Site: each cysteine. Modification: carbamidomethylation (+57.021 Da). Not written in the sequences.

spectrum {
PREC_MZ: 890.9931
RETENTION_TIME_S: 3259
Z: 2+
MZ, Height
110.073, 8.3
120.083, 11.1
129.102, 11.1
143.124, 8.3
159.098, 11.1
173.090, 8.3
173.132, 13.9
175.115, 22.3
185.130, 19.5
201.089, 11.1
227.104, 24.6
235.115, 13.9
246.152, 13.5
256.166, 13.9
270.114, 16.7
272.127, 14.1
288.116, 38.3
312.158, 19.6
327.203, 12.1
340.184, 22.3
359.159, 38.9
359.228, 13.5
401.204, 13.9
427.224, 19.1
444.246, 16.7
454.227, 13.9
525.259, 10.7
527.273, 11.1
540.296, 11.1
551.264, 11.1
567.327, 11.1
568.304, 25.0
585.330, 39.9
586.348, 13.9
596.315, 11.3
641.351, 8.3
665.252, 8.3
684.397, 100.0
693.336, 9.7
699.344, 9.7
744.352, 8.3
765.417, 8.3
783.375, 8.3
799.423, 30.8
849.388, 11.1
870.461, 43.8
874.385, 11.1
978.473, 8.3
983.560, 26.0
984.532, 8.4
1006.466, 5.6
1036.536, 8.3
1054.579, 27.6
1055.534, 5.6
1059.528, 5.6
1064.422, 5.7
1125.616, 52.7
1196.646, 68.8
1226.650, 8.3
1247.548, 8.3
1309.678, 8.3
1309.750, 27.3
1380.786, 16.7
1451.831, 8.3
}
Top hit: ISEAALAAALADVPELAR
Confidence: 0.99
PTMs: none
Monoisotopic mass: 1779.9731 Da
Mass error: -0.8 ppm
Labelled peaks:
y1 +R: 175.115
y2 +A: 246.152
y6: 684.397
y7 +D: 799.423
y8 +A: 870.461
y9 +L: 983.560
y10 +A: 1054.579
y11 +A: 1125.616
y13 +LA: 1309.750
y14 +A: 1380.786
y15 +A: 1451.831
b4: 401.204
b6 +AL: 585.330
b13: 1196.646
y5-H2O: 567.327
y5-NH3: 568.304
b3-H2O: 312.158
b5-H2O: 454.227
AAL internal: 256.166
SEA internal: 288.116
AALA internal: 327.203
PEL internal: 340.184

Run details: Organism(s): Oryctolagus cuniculus. Proteins were proteolysed with trypsin. The experiment used TripleTOF 5600 as its mass spectrometer.